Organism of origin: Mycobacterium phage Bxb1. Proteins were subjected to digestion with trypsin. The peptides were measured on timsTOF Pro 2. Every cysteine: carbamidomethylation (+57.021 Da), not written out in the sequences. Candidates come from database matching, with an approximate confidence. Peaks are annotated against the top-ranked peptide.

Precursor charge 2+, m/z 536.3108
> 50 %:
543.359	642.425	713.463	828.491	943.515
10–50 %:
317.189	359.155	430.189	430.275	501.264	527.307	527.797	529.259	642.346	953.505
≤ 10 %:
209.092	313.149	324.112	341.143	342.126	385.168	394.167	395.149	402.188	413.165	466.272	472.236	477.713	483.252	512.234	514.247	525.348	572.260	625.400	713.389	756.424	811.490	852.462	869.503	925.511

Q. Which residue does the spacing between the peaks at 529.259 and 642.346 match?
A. The interval measures 113.087 and matches leucine or isoleucine (L/I), residue mass 113.084.

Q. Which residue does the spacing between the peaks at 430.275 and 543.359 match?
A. Measured gap 113.084 versus residue mass 113.084: a match to leucine or isoleucine (L/I).

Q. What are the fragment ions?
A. 317.189 (y3); 341.143 (b3-18); 342.126 (b3-17); 359.155 (b3); 413.165 (b4-17); 430.189 (b4); 430.275 (y4); 501.264 (a5); 512.234 (b5-17); 527.307 (parent-18^2); 527.797 (parent-17^2); 529.259 (b5); 543.359 (y5); 625.400 (y6-17); 642.346 (b6); 642.425 (y6); 713.463 (y7); 828.491 (y8); 925.511 (y9-18); 943.515 (y9)

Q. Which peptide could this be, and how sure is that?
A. KDDAVLIAAR, 99%

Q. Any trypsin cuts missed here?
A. The peptide has 1, after K1.